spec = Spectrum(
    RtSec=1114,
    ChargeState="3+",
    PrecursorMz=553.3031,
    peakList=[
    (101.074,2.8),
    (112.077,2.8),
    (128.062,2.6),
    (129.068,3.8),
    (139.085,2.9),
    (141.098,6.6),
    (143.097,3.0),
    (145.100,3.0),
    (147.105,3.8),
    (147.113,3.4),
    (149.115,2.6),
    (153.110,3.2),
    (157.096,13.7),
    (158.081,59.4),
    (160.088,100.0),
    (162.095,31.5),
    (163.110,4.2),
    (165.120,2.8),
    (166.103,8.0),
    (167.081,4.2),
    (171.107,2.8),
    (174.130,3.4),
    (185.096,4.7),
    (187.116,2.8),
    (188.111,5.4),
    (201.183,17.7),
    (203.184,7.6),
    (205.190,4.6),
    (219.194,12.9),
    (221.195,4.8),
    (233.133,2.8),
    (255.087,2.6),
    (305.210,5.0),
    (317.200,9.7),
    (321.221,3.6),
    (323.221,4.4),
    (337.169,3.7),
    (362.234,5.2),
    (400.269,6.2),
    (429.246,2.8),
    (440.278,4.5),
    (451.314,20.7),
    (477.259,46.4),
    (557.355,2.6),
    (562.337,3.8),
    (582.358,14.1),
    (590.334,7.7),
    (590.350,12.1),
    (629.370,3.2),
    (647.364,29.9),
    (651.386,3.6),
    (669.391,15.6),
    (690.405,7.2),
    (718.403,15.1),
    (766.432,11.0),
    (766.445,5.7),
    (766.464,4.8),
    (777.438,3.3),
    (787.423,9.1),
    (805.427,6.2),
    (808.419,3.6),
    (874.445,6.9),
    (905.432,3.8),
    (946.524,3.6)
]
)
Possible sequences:
#1 [+304.2054]-GDLGASSPSMK[+304.2054] (99%)
Modified residues: an iTRAQ 8-plex tag on the N-terminus and an iTRAQ 8-plex tag on K11
Theoretical neutral mass: 1656.8966 Da
Precursor error: -5.5 ppm
Bonds covered: 10 of 10
Source protein: AHNAK nucleoprotein (Ahnak, E9Q616)
Residues: 5093-5103
Species: Mus musculus
Precursor neutral mass: 1656.887 Da
Residues whose order the peaks leave open: none
Identified fragments:
305.210  intact tag
362.234  b1
451.314  y1
477.259  b2
582.358  y2
590.350  b3
647.364  b4
651.386  y3-H2O
669.391  y3
690.405  a5
718.403  b5
766.445  y4
777.438  a6
787.423  b6-H2O
805.427  b6
874.445  b7-H2O

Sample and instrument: In terms of species, the sample is from Mus musculus. Digestion enzyme: trypsin. Source instrument: TripleTOF 5600.